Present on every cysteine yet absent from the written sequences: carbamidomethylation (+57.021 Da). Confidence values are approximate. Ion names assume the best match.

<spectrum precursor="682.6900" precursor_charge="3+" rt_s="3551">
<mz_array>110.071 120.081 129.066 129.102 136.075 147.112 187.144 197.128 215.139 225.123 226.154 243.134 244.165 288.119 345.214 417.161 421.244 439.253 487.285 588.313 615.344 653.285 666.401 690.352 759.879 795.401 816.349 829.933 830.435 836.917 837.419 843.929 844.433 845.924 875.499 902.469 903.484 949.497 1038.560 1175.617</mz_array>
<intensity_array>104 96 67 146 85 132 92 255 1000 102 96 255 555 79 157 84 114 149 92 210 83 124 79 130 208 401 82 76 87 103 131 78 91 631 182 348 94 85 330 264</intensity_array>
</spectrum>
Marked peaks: 110.071 (imm. H), 120.081 (imm. F), 129.102 (y1-18), 136.075 (imm. Y), 147.112 (y1), 215.139 (a2), 225.123 (b2-18), 226.154 (y2-18), 243.134 (b2), 244.165 (y2), 288.119 (internal TAD), 345.214 (y3), 417.161 (internal TADE), 439.253 (b4-18), 487.285 (y5), 588.313 (y10^2), 615.344 (y6), 759.879 (y13^2), 795.401 (y14^2), 836.917 (y15-18^2), 837.419 (y15-18^2 13C), 845.924 (y15^2), 875.499 (y8), 902.469 (y16^2), 1038.560 (y9), 1175.617 (y10)
Possible peptides:
#1 EIITADEVHYFLQAATPK (99%)
Precursor mass error: +0.6 ppm
Organism: Homo sapiens
Neutral mass: 2045.048 Da
Residues the ladder does not order: E1-I2, D6-V8, F11-L12

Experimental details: The sample analysed here came from Homo sapiens. Precursor fragmentation: HCD.